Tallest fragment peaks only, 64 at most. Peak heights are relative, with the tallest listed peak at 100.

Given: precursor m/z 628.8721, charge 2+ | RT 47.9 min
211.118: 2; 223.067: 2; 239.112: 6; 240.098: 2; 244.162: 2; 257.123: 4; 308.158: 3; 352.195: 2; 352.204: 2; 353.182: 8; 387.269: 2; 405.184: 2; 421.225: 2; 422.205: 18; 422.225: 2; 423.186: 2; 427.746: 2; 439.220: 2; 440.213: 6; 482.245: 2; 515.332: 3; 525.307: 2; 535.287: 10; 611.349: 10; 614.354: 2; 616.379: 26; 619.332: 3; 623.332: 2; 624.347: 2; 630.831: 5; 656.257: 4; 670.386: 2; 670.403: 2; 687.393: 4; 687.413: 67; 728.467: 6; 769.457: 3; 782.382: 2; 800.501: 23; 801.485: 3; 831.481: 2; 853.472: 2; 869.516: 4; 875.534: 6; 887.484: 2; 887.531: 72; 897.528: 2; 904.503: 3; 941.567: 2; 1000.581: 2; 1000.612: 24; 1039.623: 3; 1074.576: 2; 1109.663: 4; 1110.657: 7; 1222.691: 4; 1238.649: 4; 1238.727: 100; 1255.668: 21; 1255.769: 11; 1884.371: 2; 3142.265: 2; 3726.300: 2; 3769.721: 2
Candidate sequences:
1. QQISLATQLVR (confidence 0.99)
Modifications: none
Theoretical neutral mass: 1255.7248 Da
Precursor mass error: +3.8 ppm
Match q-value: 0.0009
Order not fixed by the main ion series: L9-R11
What each peak is: 387.269 y3 +LVR, 515.332 y4 +Q, 616.379 y5 +T, 687.413 y6 +A, 800.501 y7 +L, 887.531 y8 +S, 1000.612 y9 +I, 257.123 b2 +QQ, 670.386 y6-NH3, 869.516 y8-H2O, 1110.657 y10-H2O, 239.112 b2-H2O, 240.098 b2-NH3, 352.195 b3-H2O, 353.182 b3-NH3, 440.213 b4-NH3, 624.347 b6-NH3

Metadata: organism=Adineta vaga. Conditions of this sample: material: whole animal soluble protein extract. Digestion of the proteins employed trypsin. The instrument used was timsTOF Pro.